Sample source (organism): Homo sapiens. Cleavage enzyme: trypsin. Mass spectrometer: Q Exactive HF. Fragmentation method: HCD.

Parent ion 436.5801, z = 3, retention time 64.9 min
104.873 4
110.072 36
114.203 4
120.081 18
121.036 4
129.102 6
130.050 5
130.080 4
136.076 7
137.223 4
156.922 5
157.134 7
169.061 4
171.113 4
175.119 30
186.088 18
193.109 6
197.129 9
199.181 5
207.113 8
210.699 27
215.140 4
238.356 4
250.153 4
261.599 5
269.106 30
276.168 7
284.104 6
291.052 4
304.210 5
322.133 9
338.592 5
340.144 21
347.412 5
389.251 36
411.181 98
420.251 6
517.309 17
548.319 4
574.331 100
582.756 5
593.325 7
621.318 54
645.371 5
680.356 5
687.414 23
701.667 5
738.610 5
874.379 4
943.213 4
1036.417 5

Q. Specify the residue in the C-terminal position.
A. R (arginine).

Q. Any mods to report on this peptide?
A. Negative.

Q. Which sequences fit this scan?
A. HMAAPLIGQLTR (very high, 99%)

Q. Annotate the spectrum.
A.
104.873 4 unassigned
110.072 36 imm. H
114.203 4 unassigned
120.081 18 unassigned
121.036 4 unassigned
129.102 6 unassigned
130.050 5 unassigned
130.080 4 unassigned
136.076 7 unassigned
137.223 4 unassigned
156.922 5 unassigned
157.134 7 unassigned
169.061 4 unassigned
171.113 4 internal IG
175.119 30 y1+
186.088 18 internal GQ
193.109 6 unassigned
197.129 9 internal LT-H2O
199.181 5 unassigned
207.113 8 unassigned
210.699 27 unassigned
215.140 4 internal LT
238.356 4 unassigned
250.153 4 y4-H2O++
261.599 5 unassigned
269.106 30 b2+
276.168 7 y2+
284.104 6 unassigned
291.052 4 unassigned
304.210 5 unassigned
322.133 9 b3-H2O+
338.592 5 unassigned
340.144 21 b3+
347.412 5 unassigned
389.251 36 y3+
411.181 98 b4+
420.251 6 unassigned
517.309 17 y4+
548.319 4 unassigned
574.331 100 y5+
582.756 5 unassigned
593.325 7 a6+
621.318 54 b6+
645.371 5 unassigned
680.356 5 unassigned
687.414 23 y6+
701.667 5 unassigned
738.610 5 unassigned
874.379 4 unassigned
943.213 4 unassigned
1036.417 5 unassigned

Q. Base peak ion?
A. What appears at m/z 574.331 is y5+, namely the last 5 residues (GQLTR), charge 1+.

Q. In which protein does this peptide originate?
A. Laminin subunit alpha-2 (LAMA2, P24043), residues 1290 to 1301.

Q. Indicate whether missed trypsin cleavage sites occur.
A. Missed sites: 0.